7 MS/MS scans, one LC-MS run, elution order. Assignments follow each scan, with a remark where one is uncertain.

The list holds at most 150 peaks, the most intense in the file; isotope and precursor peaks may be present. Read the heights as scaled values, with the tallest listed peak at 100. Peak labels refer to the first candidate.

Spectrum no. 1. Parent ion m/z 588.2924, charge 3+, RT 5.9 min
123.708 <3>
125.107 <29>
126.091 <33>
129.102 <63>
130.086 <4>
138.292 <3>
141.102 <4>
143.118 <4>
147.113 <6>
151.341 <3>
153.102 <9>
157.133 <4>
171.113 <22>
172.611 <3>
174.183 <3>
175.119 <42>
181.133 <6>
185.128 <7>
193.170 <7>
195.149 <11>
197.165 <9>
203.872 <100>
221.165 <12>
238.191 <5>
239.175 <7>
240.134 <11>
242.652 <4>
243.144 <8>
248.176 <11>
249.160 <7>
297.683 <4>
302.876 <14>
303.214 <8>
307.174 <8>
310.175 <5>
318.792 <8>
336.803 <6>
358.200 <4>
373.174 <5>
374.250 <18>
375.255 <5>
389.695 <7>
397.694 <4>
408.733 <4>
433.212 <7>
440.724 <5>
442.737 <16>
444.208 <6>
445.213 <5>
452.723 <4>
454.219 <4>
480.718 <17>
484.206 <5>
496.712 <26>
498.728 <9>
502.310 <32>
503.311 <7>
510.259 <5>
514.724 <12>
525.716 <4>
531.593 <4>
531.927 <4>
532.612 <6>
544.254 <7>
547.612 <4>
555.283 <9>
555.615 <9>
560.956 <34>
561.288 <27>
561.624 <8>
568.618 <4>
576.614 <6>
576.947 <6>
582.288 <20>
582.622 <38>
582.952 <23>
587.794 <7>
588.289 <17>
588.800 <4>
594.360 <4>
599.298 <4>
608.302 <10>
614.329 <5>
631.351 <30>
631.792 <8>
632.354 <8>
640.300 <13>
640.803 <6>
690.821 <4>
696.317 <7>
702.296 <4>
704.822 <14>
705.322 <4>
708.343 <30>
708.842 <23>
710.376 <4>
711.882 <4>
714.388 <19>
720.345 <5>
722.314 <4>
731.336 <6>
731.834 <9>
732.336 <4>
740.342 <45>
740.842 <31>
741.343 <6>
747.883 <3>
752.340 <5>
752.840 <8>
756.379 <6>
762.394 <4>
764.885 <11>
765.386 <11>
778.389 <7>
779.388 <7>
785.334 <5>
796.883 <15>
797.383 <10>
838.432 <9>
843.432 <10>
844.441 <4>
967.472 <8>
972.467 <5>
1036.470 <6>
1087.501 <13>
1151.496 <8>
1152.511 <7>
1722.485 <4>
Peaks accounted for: y1 (175.12), y3 (374.25), y4 (502.31), y5 (631.35), y6 (778.39), y6^2+ (389.70), y7^2+ (454.22), y8 (1036.47), y9 (1151.50), y10^2+ (640.30), y11^2+ (704.82), y12^2+ (740.34), y13^2+ (796.88), y13^3+ (531.59), b1 (171.11), y4-NH3^2+ (243.14), y5-NH3 (614.33), y5-H2O^2+ (307.17), y6-CH4SO (714.39), y7-CH4SO (843.43), y9-CH4SO (1087.50), y10-CH4SO^2+ (608.30), y10-NH3^2+ (631.79), y12-CH4SO^2+ (708.34), y12-H2O^2+ (731.34), y12-NH3^2+ (731.83), y13-CH4SO^2+ (764.89), b5-H2O (594.36), b5-H2O^2+ (297.68), b6-NH3 (710.38), b7-H2O (838.43), b8-H2O (967.47), b12-NH3^2+ (722.31), a1 (143.12), prec-H2O^3+ (582.29), prec-NH3^3+ (582.62), prec^3+ (588.29), EKD internal (373.17), AEKD internal (444.21), y3 M+1 (375.26), y4 M+1 (503.31), y13^3+ M+1 (531.93), prec-NH3^3+ M+1 (582.95), y5 M+1 (632.35), y10^2+ M+1 (640.80), y11^2+ M+1 (705.32), y12-CH4SO^2+ M+1 (708.84), y12-NH3^2+ M+1 (732.34), y12^2+ M+1 (740.84), y12^2+ M+2 (741.34), y13-CH4SO^2+ M+1 (765.39), y6 M+1 (779.39), y13^2+ M+1 (797.38), y7-CH4SO M+1 (844.44)
Assignment: (ac)-KLAEKDEEM(ox)EQAKR
Confidence: 0.85
Next best: K(ac)LAEKDEEM(ox)EQAKR (0.10)
Same sequence; the site is what is uncertain.
Elemental formula: C72H123N21O28S
Explained intensity: 48%
Observed mass: 1761.855 Da

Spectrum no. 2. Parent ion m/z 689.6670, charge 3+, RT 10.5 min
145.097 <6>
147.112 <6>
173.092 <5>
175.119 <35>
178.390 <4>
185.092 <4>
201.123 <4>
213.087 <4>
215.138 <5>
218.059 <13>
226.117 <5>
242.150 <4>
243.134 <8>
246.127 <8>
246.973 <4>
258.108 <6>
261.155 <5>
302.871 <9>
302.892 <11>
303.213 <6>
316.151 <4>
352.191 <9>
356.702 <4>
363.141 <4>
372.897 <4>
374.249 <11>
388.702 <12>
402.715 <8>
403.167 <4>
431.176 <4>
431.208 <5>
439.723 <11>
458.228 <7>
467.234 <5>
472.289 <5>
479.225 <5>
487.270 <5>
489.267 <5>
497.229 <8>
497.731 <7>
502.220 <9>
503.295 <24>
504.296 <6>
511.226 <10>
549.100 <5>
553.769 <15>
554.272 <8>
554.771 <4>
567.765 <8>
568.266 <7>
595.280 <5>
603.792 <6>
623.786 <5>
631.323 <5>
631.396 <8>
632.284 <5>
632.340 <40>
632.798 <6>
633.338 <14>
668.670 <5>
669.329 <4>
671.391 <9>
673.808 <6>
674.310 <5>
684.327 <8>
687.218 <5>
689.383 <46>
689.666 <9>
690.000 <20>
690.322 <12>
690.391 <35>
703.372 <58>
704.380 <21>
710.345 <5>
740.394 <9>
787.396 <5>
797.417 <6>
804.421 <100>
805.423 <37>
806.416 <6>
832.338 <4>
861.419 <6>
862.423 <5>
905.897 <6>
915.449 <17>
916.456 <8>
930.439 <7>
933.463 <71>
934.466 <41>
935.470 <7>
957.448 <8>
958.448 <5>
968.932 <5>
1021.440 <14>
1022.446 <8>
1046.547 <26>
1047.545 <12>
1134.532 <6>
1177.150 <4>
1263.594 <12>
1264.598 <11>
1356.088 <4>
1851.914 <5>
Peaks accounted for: y1 (175.12), y2 (303.21), y3 (374.25), y4 (503.30), y5 (632.34), y6 (703.37), y6^2+ (352.19), y7 (804.42), y7^2+ (402.72), y8 (933.46), y8^2+ (467.23), y9 (1046.55), y10^2+ (603.79), y13^2+ (710.35), y16^2+ (905.90), b8 (861.42), b8^2+ (431.21), b9 (1021.44), b9^2+ (511.23), b10 (1134.53), b10^2+ (567.77), b11 (1263.59), b11^2+ (632.28), y7-NH3 (787.40), y8-H2O (915.45), y8-H2O^2+ (458.23), y10-NH3^2+ (595.28), b7-CH4SO (740.39), b8-CH4SO (797.42), b9-CH4SO (957.45), b9-H2O^2+ (502.22), b11-NH3^2+ (623.79), b12-H2O^2+ (673.81), prec^3+ (689.67), TA-CO internal (145.10), TA internal (173.09), LE-CO internal (215.14), GC(cam) internal (218.06), LE internal (243.13), C(cam)LE internal (403.17), ETAE internal (431.18), y4 M+1 (504.30), b10^2+ M+1 (568.27), y5 M+1 (633.34), b12-H2O^2+ M+1 (674.31), prec^3+ M+1 (690.00), y6 M+1 (704.38), y7 M+1 (805.42), b8 M+1 (862.42), y8-H2O M+1 (916.46), y8 M+1 (934.47), y8 M+2 (935.47), b9-CH4SO M+1 (958.45), b9 M+1 (1022.45), y9 M+1 (1047.55), b11 M+1 (1264.60)
Assignment: KKM(ox)EDGVGC(cam)LETAEEAKR
Confidence: 0.99
Elemental formula: C83H143N25O32S2
Explained intensity: 69%
Observed mass: 2065.979 Da

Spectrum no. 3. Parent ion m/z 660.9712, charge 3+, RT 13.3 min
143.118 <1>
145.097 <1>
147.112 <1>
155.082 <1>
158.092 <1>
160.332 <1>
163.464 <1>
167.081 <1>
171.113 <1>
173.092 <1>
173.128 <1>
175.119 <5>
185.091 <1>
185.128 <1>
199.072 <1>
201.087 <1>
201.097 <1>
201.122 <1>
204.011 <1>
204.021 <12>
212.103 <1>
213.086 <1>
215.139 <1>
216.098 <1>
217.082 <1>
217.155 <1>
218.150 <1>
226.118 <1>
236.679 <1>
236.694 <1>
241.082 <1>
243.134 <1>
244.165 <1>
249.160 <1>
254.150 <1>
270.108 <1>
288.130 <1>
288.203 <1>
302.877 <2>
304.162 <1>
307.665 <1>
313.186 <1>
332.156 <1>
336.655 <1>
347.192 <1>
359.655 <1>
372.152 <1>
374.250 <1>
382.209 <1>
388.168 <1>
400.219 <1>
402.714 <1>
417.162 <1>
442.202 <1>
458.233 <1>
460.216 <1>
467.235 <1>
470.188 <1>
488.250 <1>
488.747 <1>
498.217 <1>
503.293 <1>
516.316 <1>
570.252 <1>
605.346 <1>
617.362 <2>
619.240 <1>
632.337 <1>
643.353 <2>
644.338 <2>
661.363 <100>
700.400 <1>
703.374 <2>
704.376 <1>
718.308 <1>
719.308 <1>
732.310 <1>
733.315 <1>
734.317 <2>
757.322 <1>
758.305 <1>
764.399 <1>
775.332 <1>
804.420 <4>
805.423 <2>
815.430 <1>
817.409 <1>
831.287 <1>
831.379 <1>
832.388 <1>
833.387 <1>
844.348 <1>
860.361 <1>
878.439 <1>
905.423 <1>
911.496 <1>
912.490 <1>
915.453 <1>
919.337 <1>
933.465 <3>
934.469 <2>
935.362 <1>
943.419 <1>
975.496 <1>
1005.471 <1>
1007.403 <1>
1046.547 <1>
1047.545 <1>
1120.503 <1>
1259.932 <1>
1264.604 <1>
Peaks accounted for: y1 (175.12), y3 (374.25), y4 (503.29), y5 (632.34), y6 (703.37), y7 (804.42), y7^2+ (402.71), y8 (933.47), y8^2+ (467.24), y9 (1046.55), b1 (171.11), b5 (619.24), b6 (718.31), b6^2+ (359.66), b7 (775.33), b7^2+ (388.17), b8 (935.36), y1-NH3 (158.09), y5-H2O^2+ (307.67), y8-H2O (915.45), y8-H2O^2+ (458.23), b2-CH4SO (254.15), b4-CH4SO (498.22), b7-H2O (757.32), b7-NH3 (758.31), a1 (143.12), y6 M+1 (704.38), b6 M+1 (719.31), y7 M+1 (805.42), y8 M+1 (934.47), y9 M+1 (1047.55)
Assignment: (ac)-KM(ox)EDGVGC(cam)LETAEEAKR
Confidence: 0.98
Elemental formula: C79H133N23O32S2
Explained intensity: 18%
Observed mass: 1979.892 Da

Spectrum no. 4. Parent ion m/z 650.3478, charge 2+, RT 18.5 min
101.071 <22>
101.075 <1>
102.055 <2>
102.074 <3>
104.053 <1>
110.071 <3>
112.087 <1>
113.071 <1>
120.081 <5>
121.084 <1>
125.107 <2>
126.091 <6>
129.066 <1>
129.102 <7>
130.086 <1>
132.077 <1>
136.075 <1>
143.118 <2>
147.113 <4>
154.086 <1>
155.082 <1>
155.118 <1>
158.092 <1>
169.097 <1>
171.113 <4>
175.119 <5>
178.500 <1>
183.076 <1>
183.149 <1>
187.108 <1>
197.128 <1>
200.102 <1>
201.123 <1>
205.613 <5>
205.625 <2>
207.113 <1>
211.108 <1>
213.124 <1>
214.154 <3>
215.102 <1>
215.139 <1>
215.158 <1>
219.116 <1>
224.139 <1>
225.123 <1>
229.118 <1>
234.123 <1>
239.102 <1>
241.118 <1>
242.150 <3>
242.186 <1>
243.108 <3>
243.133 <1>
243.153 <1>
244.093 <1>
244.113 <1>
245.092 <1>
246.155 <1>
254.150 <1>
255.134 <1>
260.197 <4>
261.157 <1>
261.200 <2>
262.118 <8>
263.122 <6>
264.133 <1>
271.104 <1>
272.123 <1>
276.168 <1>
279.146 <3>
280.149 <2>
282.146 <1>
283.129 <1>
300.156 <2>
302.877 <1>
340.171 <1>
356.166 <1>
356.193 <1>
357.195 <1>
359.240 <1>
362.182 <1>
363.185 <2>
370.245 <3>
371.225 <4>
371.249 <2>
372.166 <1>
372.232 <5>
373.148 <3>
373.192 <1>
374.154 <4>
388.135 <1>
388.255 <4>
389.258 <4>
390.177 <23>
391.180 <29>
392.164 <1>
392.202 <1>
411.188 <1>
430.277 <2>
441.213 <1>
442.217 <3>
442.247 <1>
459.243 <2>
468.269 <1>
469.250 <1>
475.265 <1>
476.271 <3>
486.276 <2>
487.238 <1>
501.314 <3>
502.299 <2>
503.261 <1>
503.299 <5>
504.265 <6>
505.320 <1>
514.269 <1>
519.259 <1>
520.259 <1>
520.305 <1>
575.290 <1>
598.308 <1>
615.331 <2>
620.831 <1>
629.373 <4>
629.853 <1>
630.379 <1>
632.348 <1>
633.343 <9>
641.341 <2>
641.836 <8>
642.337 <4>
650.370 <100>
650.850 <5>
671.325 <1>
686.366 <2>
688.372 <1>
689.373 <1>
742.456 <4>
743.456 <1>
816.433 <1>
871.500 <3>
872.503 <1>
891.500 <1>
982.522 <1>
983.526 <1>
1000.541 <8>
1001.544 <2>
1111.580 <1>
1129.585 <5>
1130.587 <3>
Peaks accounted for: y1 (175.12), y2 (246.16), y3 (359.24), y4 (430.28), y5 (501.31), y6 (629.37), y7 (742.46), y8 (871.50), y9 (1000.54), y10 (1129.59), b2 (300.16), b5 (671.33), y1-NH3 (158.09), y9-H2O (982.52), y10-H2O (1111.58), b2-H2O (282.15), b2-NH3 (283.13), b3-H2O (411.19), b9-NH3^2+ (519.26), a1 (143.12), prec-H2O^2+ (641.34), prec-NH3^2+ (641.84), immonium Q (101.07), immonium E (102.06), immonium R-NH3 (112.09), immonium K(ac)-NH3 (126.09), immonium Q M+1 (102.07), y6 M+1 (630.38), prec-NH3^2+ M+1 (642.34), y7 M+1 (743.46), y8 M+1 (872.50), y9 M+1 (1001.54), y10 M+1 (1130.59)
Assignment: K(ac)EEELQAALAR
Confidence: 0.60
Next best: (ac)-KEEELQAALAR (0.40)
Same sequence; the site is what is uncertain.
Observed mass: 1298.681 Da

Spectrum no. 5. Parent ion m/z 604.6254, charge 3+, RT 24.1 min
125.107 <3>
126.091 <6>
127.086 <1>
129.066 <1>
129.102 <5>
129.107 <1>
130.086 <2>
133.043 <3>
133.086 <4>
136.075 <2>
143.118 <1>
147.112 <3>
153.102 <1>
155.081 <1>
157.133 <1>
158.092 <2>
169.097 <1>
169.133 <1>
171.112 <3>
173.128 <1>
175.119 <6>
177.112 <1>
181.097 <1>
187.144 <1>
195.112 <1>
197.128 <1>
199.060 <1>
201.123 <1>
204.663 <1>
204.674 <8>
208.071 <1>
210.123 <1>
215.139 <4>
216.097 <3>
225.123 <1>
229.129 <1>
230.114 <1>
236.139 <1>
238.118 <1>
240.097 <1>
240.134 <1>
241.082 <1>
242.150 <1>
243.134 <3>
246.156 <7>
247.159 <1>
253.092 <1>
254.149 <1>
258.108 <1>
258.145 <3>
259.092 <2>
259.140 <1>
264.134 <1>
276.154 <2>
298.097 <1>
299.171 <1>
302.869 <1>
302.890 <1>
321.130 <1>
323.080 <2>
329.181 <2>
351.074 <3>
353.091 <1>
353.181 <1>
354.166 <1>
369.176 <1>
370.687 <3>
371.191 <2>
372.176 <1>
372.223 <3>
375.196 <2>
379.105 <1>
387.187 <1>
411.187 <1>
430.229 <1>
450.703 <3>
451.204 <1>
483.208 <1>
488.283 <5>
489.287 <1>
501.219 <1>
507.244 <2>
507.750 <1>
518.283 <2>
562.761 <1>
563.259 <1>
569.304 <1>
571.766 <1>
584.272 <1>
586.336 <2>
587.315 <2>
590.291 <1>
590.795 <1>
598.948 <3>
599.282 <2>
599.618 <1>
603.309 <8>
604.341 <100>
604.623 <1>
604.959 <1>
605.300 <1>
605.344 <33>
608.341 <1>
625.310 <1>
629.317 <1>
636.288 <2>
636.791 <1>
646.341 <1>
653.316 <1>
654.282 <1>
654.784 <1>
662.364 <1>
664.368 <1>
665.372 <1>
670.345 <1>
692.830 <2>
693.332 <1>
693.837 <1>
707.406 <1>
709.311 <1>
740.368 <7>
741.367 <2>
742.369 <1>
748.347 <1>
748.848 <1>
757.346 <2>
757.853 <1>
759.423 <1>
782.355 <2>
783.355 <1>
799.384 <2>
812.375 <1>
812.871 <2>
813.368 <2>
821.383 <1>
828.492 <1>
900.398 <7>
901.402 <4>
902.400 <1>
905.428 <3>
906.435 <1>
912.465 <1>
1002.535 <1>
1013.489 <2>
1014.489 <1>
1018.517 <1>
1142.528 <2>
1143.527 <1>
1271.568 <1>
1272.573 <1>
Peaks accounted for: y1 (175.12), y2 (246.16), y3 (375.20), y4 (488.28), y6 (740.37), y6^2+ (370.69), y7 (900.40), y7^2+ (450.70), y8 (1013.49), y8^2+ (507.24), y9 (1142.53), y9^2+ (571.77), y10 (1271.57), y10^2+ (636.29), y11^2+ (692.83), y12^2+ (757.35), y13^2+ (821.38), b1 (171.11), b2 (299.17), b5 (670.35), b6 (799.38), b7 (912.47), y1-NH3 (158.09), y2-NH3 (229.13), y9-H2O^2+ (562.76), y12-H2O^2+ (748.35), y13-H2O^2+ (812.38), y13-NH3^2+ (812.87), b3-NH3 (411.19), b5-NH3 (653.32), b6-NH3 (782.36), b10-NH3^2+ (654.28), a1 (143.12), prec-NH3^3+ (598.95), prec^3+ (604.62), prec^2+ (906.44), QEL-H2O internal (353.18), ELE-H2O internal (354.17), QEL internal (371.19), ELE internal (372.18), ELEE internal (501.22), immonium C(cam) (133.04), y2 M+1 (247.16), y7^2+ M+1 (451.20), y4 M+1 (489.29), y8^2+ M+1 (507.75), y9-H2O^2+ M+1 (563.26), prec-NH3^3+ M+1 (599.28), prec-NH3^3+ M+2 (599.62), prec^3+ M+1 (604.96), y10^2+ M+1 (636.79), b10-NH3^2+ M+1 (654.78), y11^2+ M+1 (693.33), y11^2+ M+2 (693.84), y6 M+1 (741.37), y6 M+2 (742.37), y12^2+ M+1 (757.85), b6-NH3 M+1 (783.36), y13-NH3^2+ M+1 (813.37), y7 M+1 (901.40), y7 M+2 (902.40), y8 M+1 (1014.49), y9 M+1 (1143.53), y10 M+1 (1272.57)
Assignment: (ac)-KQELEEIC(cam)HDLEAR
Confidence: 0.95
Elemental formula: C75H122N22O28S
Explained intensity: 30%
Observed mass: 1810.854 Da

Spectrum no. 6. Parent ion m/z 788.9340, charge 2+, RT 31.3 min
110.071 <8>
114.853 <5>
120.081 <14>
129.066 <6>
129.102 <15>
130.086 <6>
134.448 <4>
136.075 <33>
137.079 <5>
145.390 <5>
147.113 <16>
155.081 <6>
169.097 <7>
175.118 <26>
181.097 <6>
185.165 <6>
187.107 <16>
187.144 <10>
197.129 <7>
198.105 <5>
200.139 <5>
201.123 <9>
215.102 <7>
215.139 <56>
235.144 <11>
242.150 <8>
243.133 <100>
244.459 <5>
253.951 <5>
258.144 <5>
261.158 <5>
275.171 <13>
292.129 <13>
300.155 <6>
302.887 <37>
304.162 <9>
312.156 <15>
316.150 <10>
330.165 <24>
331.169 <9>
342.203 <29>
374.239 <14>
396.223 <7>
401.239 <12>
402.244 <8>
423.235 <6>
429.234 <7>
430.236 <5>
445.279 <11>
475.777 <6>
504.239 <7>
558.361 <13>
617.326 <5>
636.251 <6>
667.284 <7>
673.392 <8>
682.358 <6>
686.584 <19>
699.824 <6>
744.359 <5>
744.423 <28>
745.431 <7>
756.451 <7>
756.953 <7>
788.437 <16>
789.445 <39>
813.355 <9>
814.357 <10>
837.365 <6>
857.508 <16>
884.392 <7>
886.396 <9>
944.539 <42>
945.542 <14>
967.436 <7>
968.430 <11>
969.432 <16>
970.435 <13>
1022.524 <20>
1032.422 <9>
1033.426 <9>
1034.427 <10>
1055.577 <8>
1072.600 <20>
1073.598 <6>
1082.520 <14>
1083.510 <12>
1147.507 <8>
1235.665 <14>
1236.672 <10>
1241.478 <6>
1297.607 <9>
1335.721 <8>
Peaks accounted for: y1 (147.11), y3 (275.17), y4 (374.24), y5 (445.28), y6 (558.36), y7 (673.39), y8 (744.42), y9 (857.51), y10 (944.54), y11 (1072.60), y12 (1235.67), b2 (243.13), b3 (342.20), y1-H2O (129.10), y1-NH3 (130.09), y2-H2O (200.14), y2-NH3 (201.12), y3-NH3 (258.14), y11-NH3 (1055.58), a2 (215.14), GA internal (129.07), YQ internal (292.13), IAD internal (300.16), immonium Y (136.08), immonium Y M+1 (137.08), y8 M+1 (745.43), y10 M+1 (945.54), y11 M+1 (1073.60), y12 M+1 (1236.67)
Assignment: LEVYQSIADLAVGAK
Confidence: 0.99
Elemental formula: C71H117N17O23
Explained intensity: 45%
Observed mass: 1575.853 Da

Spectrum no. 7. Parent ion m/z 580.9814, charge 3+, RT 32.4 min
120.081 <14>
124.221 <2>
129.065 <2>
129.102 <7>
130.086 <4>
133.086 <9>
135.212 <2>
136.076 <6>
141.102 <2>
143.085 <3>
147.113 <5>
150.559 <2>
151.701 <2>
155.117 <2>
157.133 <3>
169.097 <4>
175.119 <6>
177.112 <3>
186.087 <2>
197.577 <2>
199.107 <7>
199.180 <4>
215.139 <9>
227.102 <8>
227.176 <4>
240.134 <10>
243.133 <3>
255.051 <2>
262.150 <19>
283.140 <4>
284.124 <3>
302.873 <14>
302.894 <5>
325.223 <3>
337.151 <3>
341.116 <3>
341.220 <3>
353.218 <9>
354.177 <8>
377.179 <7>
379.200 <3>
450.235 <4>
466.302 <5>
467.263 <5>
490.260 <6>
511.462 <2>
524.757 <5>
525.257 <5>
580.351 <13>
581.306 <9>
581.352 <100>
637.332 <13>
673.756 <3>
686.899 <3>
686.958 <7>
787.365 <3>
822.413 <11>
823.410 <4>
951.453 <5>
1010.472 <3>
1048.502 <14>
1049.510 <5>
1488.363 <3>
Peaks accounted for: y1 (175.12), y2 (262.15), y3 (377.18), y4 (490.26), y5 (637.33), y7 (822.41), y8 (951.45), y9 (1048.50), y9^2+ (524.76), b2 (227.18), b3 (341.22), a2 (199.18), PAA internal (240.13), NPA internal (283.14), PEG internal (284.12), PAAI internal (353.22), NPAA internal (354.18), immonium F (120.08), y9^2+ M+1 (525.26), y7 M+1 (823.41), y9 M+1 (1049.51)
Assignment: ILNPAAIPEGQFIDSR
Confidence: 0.99
Elemental formula: C78H125N21O24
Explained intensity: 36%
Observed mass: 1739.922 Da

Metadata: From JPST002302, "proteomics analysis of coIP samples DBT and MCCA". This one is from Mus musculus. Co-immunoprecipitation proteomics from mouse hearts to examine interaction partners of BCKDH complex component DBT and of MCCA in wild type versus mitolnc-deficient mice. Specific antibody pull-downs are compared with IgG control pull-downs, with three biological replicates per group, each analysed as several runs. Experimental condition: treatment: IgG control pull-down. The proteins had been digested by trypsin. Fragmentation was carried out by HCD, with Q Exactive as the instrument.